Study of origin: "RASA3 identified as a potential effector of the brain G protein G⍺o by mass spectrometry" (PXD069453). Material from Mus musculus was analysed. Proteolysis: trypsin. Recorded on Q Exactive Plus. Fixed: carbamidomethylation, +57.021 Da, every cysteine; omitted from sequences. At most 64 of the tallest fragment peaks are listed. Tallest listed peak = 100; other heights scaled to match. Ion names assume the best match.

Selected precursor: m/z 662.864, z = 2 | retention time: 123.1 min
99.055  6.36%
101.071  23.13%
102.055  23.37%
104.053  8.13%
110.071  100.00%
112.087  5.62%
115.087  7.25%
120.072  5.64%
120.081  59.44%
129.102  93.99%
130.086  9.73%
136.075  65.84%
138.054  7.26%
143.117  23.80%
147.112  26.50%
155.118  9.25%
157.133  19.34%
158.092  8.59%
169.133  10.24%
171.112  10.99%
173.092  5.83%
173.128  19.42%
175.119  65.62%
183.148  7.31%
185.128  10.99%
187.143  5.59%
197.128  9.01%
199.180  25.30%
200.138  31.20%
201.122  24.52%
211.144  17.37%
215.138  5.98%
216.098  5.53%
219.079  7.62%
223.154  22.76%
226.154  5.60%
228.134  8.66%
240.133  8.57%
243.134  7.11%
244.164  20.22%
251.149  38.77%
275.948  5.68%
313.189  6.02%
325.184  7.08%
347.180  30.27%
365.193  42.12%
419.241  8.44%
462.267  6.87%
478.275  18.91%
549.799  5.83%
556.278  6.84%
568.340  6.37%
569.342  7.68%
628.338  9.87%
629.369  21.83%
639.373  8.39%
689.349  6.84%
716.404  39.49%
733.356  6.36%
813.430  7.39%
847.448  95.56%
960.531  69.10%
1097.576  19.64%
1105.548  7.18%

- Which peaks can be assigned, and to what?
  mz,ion
175.12,y1 +R
419.24,y3 +PF
629.37,y5 +PL
716.40,y6 +S
847.45,y7 +M
960.53,y8 +L
1097.58,y9 +H
228.13,b2 +NI
365.19,b3 +H
478.28,b4 +L
158.09,y1-NH3
347.18,b3-H2O
200.14,a2
183.15,int. PL-CO
211.14,int. PL
219.08,int. MS
223.15,int. IH-CO
251.15,int. IH
104.05,M immonium
110.07,H immonium
112.09,R-NH3 immonium
120.08,F immonium

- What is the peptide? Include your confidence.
  NIHLMSPLPFR, probability 99%

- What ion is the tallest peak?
  You are looking at H immonium at m/z 110.071, which corresponds to the immonium ion of histidine.

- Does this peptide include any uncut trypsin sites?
  No missed sites.

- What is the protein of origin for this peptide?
  Sorbin and SH3 domain-containing protein 1 (Sorbs1, Q62417), residues 848 to 858.

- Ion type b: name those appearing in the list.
  b2, b3 and b4.